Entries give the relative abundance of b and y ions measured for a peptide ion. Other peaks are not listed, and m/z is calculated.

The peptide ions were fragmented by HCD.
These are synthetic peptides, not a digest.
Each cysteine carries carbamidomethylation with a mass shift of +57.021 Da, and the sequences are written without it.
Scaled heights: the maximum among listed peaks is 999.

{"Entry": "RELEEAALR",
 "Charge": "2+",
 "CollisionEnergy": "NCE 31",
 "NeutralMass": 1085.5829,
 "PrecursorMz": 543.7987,
 "productMz": [175.119, 286.151, 288.203, 359.240, 364.682, 399.235, 400.201, 430.277, 528.278, 559.320, 657.320, 688.362, 728.357, 799.394, 801.446, 912.479, 930.489],
 "intensity": [999, 110, 50, 50, 80, 50, 40, 480, 260, 300, 430, 130, 290, 709, 370, 619, 440],
 "ann": ["y1", "b2", "y2", "y3", "b6^2", "b3", "b7^2", "y4", "b4", "y5", "b5", "y6", "b6", "b7", "y7", "b8", "y8"]}

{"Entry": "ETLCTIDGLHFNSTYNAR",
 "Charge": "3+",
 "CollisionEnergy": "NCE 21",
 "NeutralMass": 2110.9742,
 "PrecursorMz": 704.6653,
 "productMz": [175.119, 231.098, 344.182, 360.199, 504.212, 555.260, 611.802, 624.310, 640.313, 697.826, 701.327, 711.342, 754.368, 804.892, 825.385, 833.371, 876.898, 884.907, 941.449, 972.453, 1109.512],
 "intensity": [30, 110, 30, 10, 30, 100, 30, 30, 250, 659, 20, 40, 529, 999, 40, 20, 50, 639, 230, 40, 30],
 "ann": ["y1", "b2", "b3", "y3", "b4", "y9^2", "y10^2", "y5", "y11^2", "y12^2", "b12^2", "y6", "y13^2", "y14^2", "y7", "b7", "b15^2", "y15^2", "y16^2", "y8", "y9"]}

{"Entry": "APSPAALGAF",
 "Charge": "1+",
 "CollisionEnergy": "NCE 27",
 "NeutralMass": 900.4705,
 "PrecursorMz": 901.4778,
 "productMz": [166.086, 169.097, 237.123, 256.129, 294.145, 353.182, 407.229, 478.266, 495.256, 549.303, 608.340, 646.356, 665.362, 733.388, 736.399, 830.441],
 "intensity": [20, 120, 20, 140, 30, 260, 70, 70, 749, 20, 999, 949, 440, 110, 629, 90],
 "ann": ["y1", "b2", "y2", "b3", "y3", "b4", "y4", "y5", "b6", "y6", "b7", "y7", "b8", "y8", "b9", "y9"]}

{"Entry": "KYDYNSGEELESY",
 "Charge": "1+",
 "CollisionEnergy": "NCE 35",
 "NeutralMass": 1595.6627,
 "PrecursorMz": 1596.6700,
 "productMz": [182.081, 269.113, 292.166, 407.193, 570.256, 684.299, 771.331, 828.352, 957.395, 1086.438, 1199.521, 1328.564, 1415.596],
 "intensity": [90, 80, 160, 460, 460, 519, 549, 300, 769, 999, 599, 380, 150],
 "ann": ["y1", "y2", "b2", "b3", "b4", "b5", "b6", "b7", "b8", "b9", "b10", "b11", "b12"]}

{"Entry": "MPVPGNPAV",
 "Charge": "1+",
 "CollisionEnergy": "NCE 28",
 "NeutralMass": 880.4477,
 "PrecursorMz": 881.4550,
 "productMz": [229.101, 286.176, 328.169, 400.219, 425.222, 482.243, 554.293, 596.286, 653.362, 693.339, 750.414, 764.376],
 "intensity": [20, 190, 100, 40, 20, 20, 999, 250, 60, 10, 30, 40],
 "ann": ["b2", "y3", "b3", "y4", "b4", "b5", "y6", "b6", "y7", "b7", "y8", "b8"]}

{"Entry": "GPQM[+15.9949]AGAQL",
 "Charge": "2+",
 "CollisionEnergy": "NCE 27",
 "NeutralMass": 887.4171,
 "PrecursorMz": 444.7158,
 "productMz": [132.102, 155.081, 260.160, 283.140, 388.219, 430.175, 459.256, 501.213, 558.234, 606.292, 629.271, 757.330],
 "intensity": [999, 80, 170, 140, 30, 230, 40, 280, 839, 40, 859, 350],
 "ann": ["y1", "b2", "y2", "b3", "y4", "b4", "y5", "b5", "b6", "y6", "b7", "b8"]}

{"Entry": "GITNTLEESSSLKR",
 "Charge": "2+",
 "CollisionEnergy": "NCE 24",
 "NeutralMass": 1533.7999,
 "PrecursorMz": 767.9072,
 "productMz": [171.113, 175.119, 272.160, 303.214, 386.203, 416.298, 487.251, 503.330, 524.785, 575.309, 590.362, 600.335, 632.331, 677.394, 682.854, 729.378, 739.396, 806.437, 858.420, 935.479, 945.452, 1048.563, 1149.611, 1232.600, 1263.654, 1364.702],
 "intensity": [120, 240, 70, 50, 20, 30, 170, 50, 30, 100, 110, 60, 260, 250, 999, 40, 30, 330, 30, 669, 40, 490, 220, 20, 150, 90],
 "ann": ["b2", "y1", "b3", "y2", "b4", "y3", "b5", "y4", "y9^2", "y10^2", "y5", "b6", "y11^2", "y6", "y12^2", "b7", "y13^2", "y7", "b8", "y8", "b9", "y9", "y10", "b12", "y11", "y12"]}

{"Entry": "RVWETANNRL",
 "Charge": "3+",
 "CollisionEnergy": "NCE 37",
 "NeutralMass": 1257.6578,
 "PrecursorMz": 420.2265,
 "productMz": [132.102, 221.632, 256.177, 286.153, 288.203, 336.677, 402.246, 442.256, 516.289, 571.299, 587.326, 672.346, 688.374, 743.383, 817.416],
 "intensity": [60, 40, 370, 10, 70, 10, 270, 589, 999, 729, 539, 170, 230, 40, 20],
 "ann": ["y1", "b3^2", "b2", "b4^2", "y2", "b5^2", "y3", "b3", "y4", "b4", "y5", "b5", "y6", "b6", "y7"]}

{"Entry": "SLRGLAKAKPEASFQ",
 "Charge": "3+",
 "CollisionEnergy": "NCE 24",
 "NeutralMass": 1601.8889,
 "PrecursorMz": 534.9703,
 "productMz": [147.076, 294.145, 363.735, 399.253, 463.301, 576.348, 598.367, 611.867, 655.383, 678.309, 728.917, 877.441],
 "intensity": [420, 110, 10, 20, 50, 30, 40, 110, 340, 30, 999, 20],
 "ann": ["y1", "y2", "b7^2", "b8^2", "b9^2", "b11^2", "b6", "b12^2", "b13^2", "y6", "b14^2", "y8"]}

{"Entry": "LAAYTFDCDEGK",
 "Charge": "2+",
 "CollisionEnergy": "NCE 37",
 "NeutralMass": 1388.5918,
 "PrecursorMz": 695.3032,
 "productMz": [147.113, 185.128, 204.134, 256.166, 333.177, 448.204, 608.234, 723.261, 870.330, 971.378, 1134.441, 1205.478, 1276.515],
 "intensity": [40, 999, 180, 310, 180, 150, 320, 260, 230, 250, 70, 60, 20],
 "ann": ["y1", "b2", "y2", "b3", "y3", "y4", "y5", "y6", "y7", "y8", "y9", "y10", "y11"]}

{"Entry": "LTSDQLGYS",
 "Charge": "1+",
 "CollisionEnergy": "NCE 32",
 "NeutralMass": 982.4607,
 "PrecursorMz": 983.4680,
 "productMz": [215.139, 417.198, 545.257, 658.341, 715.362, 878.425],
 "intensity": [430, 519, 999, 400, 150, 250],
 "ann": ["b2", "b4", "b5", "b6", "b7", "b8"]}

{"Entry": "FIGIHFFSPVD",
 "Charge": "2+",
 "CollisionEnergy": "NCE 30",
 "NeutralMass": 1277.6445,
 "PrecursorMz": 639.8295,
 "productMz": [134.045, 233.113, 261.160, 330.166, 417.198, 475.250, 523.777, 568.324, 715.393, 862.461, 949.493, 1018.499, 1145.614],
 "intensity": [270, 60, 190, 500, 80, 60, 260, 130, 190, 170, 999, 220, 80],
 "ann": ["y1", "y2", "b2", "y3", "y4", "b8^2", "b9^2", "b5", "b6", "b7", "b8", "y9", "b10"]}